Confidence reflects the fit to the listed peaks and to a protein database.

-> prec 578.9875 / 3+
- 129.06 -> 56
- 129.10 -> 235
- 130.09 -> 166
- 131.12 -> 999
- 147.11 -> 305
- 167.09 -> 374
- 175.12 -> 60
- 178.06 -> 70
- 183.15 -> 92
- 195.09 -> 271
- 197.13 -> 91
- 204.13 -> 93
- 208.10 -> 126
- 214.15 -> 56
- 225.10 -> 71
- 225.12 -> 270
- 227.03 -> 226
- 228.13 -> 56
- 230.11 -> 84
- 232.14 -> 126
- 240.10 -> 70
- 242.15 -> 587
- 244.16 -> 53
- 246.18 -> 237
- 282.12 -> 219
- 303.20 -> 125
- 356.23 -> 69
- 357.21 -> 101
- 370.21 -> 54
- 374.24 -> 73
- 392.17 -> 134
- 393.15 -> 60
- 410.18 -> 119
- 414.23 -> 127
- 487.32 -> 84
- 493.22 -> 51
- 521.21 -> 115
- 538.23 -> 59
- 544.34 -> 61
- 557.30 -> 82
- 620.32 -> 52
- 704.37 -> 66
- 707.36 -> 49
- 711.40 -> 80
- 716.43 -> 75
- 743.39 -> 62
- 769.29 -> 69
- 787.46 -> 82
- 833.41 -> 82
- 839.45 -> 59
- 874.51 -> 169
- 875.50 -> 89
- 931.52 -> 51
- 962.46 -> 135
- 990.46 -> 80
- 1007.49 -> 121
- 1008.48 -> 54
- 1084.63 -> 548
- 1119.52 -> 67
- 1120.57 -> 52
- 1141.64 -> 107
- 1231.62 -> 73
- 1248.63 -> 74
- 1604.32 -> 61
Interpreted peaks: 147.11 -> y1 +K, 246.18 -> y2 +V, 374.24 -> y3 +Q, 487.32 -> y4 +I, 244.16 -> y4^2+, 716.43 -> y6 +TQ, 787.46 -> y7 +A, 874.51 -> y8 +S, 1084.63 -> y10 +PL, 242.15 -> b2 +LQ, 370.21 -> b3 +Q, 1120.57 -> b10, 1248.63 -> b11 +Q, 129.10 -> y1-H2O, 130.09 -> y1-NH3, 356.23 -> y3-H2O, 357.21 -> y3-NH3, 225.12 -> b2-NH3, 214.15 -> a2, 392.17 -> QSH(cam)-H2O internal, 410.18 -> QSH(cam) internal, 414.23 -> ATQI internal, 538.23 -> QQSH(cam) internal
Top hit: LQQSH(cam)PLSATQIQVK (0.70)
Neutral mass: 1733.941 Da

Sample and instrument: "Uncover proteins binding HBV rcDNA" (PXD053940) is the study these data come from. This one is from Homo sapiens. The sample: strain: HepG2-NTCP-K7; material: cell extract; time: 5 min; extract: streptavidin bead pull-down, urea elution. Digested with trypsin. Data were collected with HCD fragmentation on Orbitrap Exploris 480.